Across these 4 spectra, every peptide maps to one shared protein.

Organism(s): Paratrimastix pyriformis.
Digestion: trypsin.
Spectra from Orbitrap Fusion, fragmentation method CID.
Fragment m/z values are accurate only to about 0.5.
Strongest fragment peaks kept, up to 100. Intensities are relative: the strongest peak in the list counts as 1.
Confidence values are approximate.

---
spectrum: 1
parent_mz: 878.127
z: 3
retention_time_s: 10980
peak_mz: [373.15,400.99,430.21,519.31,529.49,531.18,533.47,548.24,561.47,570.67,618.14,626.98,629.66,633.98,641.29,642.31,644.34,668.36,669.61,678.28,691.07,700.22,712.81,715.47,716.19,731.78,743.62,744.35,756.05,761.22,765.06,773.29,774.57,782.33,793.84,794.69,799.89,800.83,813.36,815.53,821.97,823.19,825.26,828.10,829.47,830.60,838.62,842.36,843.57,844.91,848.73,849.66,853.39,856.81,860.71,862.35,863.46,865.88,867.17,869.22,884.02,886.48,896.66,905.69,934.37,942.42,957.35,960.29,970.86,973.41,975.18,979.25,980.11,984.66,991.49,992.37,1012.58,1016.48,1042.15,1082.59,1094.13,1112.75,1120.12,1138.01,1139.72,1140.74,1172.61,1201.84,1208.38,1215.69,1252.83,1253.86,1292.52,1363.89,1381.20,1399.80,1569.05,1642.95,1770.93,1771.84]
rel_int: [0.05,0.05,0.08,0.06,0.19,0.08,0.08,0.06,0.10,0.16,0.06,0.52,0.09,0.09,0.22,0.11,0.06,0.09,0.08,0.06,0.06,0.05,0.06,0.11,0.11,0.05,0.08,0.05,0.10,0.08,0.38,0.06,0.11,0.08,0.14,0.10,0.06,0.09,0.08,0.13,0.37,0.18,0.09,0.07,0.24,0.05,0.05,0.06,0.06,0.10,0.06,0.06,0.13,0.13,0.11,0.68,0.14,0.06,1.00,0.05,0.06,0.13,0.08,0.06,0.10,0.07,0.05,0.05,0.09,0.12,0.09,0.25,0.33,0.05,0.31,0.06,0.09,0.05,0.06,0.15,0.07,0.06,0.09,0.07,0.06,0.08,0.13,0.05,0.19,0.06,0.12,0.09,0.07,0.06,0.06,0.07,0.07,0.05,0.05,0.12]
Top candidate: (tmt)-TVVWNGPVGIFEIEPFNQGTQA (99%)
Fragment ions:
ion	m/z
b2	430.21
b3	529.49
b10++	626.98
b4	715.47
b12-H2O++	756.05
b12++	765.06
b5	829.47
b5 isotope	830.60
y8	862.35
y8 isotope	863.46
b6	886.48
b15++	934.37
y9-H2O	973.41
y9	991.49
y9 isotope	992.37
b8	1082.59
b18-H2O++	1120.12
b9	1139.72
b20++	1208.38
b10	1252.83
b10 isotope	1253.86
b11	1399.80
b14	1770.93

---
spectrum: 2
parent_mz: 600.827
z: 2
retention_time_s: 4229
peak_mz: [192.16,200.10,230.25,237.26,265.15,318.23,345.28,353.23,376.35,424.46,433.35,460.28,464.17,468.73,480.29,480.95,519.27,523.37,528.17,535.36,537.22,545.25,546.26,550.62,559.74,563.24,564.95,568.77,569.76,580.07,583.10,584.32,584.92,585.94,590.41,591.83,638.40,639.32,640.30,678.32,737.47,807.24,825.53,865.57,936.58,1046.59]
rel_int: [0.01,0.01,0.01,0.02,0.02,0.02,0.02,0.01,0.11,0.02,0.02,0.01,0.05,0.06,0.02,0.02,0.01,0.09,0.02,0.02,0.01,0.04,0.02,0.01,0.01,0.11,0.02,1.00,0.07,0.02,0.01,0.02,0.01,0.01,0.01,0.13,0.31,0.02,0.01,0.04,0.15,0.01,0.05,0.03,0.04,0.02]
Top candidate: YTAQVDFK(tmt) (99%)
Fragment ions:
ion	m/z
b2	265.15
b3-H2O	318.23
y1	376.35
b4	464.17
y6++	468.73
y2	523.37
b5-H2O	545.25
b5	563.24
prec-H2O++	591.83
y3	638.40
y3 isotope	639.32
b6	678.32
y4	737.47
b7	825.53
y5	865.57
y6	936.58

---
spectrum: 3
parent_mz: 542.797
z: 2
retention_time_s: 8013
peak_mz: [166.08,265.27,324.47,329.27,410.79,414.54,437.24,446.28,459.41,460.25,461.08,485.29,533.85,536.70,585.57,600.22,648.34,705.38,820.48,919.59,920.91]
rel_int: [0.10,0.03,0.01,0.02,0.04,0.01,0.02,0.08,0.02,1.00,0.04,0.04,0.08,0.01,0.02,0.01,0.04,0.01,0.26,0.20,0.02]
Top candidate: (tmt)-LAAYGDVF (99%)
Fragment ions:
ion	m/z
y1	166.08
y2	265.27
b3	485.29
prec-H2O++	533.85
b4	648.34
b5	705.38
b6	820.48
b7	919.59

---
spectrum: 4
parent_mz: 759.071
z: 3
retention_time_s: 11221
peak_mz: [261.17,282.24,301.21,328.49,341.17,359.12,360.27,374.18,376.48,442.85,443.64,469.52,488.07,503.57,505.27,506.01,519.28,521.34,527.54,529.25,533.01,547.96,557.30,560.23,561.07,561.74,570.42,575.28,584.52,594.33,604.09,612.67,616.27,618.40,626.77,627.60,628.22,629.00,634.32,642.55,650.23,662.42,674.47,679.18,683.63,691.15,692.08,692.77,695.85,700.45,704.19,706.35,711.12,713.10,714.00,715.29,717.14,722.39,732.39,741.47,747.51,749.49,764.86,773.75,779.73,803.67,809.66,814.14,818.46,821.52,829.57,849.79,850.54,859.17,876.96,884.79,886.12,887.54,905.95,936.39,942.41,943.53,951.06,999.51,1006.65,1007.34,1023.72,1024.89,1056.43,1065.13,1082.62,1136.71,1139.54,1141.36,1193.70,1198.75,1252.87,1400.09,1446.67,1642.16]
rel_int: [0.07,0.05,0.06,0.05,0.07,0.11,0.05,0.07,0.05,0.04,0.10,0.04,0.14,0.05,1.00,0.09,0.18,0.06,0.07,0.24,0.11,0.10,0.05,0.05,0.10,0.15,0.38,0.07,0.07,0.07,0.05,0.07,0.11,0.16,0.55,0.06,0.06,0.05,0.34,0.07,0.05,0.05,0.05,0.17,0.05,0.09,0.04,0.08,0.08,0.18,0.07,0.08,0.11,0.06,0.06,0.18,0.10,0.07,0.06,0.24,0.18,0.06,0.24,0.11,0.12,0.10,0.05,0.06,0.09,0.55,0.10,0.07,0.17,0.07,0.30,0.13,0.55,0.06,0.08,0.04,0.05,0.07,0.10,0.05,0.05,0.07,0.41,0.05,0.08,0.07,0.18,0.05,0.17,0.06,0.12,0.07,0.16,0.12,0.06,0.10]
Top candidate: (tmt)-TVVWNGPVGIFEIEPFNQ (99%)
Fragment ions:
ion	m/z
y2	261.17
y4	505.27
b3	529.25
b9++	570.42
y5-H2O	616.27
b10++	626.77
y5	634.32
b11++	700.45
b4	715.29
y6	747.51
b12++	764.86
b13++	821.52
b5	829.57
b14-H2O++	876.96
b14++	886.12
y8	1023.72
y8 isotope	1024.89
b17++	1065.13
b8	1082.62
y9	1136.71
b9	1139.54
y10	1193.70
b10	1252.87
y13	1446.67
b13	1642.16

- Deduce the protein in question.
  Phosphoglycerate kinase (PGK, A0SNX2).

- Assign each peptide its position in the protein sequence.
  LAAYGDVF (134-141), YTAQVDFK (267-274), TVVWNGPVGIFEIEPFNQ (316-333), TVVWNGPVGIFEIEPFNQGTQA (316-337).

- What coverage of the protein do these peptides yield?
  9% coverage, from 38 of 401 residues.